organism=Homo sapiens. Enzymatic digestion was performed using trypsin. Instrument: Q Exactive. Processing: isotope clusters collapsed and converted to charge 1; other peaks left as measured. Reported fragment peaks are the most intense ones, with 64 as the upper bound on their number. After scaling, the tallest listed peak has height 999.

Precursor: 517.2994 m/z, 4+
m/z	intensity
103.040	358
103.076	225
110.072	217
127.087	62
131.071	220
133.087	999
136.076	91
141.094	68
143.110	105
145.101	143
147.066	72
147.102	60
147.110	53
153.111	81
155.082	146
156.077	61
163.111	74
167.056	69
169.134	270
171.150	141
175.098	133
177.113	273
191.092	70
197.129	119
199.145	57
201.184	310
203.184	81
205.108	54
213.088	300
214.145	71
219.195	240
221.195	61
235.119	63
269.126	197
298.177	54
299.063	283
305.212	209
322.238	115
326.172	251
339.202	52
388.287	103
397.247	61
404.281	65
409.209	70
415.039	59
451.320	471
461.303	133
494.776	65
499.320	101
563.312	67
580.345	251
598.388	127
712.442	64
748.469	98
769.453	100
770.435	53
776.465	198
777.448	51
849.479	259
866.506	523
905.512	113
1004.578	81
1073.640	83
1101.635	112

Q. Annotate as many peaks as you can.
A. {"451.320": "y1", "598.388": "y2", "769.453": "y4", "866.506": "y5", "580.345": "b2", "339.202": "b3++", "776.465": "b4", "494.776": "b6++", "1101.635": "b7", "849.479": "y5-NH3", "563.312": "b2-NH3", "748.469": "a4", "1073.640": "a7", "269.126": "internal-PGN", "326.172": "internal-PDL", "409.209": "internal-PVPD", "305.212": "tag ion"}

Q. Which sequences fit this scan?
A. {"M[+15.9949]K[+304.2054]PVPDLVPGNFK[+304.2054]": "99%"}

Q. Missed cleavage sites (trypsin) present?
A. No missed sites.

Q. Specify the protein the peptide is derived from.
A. Fibrinogen alpha chain (FGA, P02671), residues 226 to 238.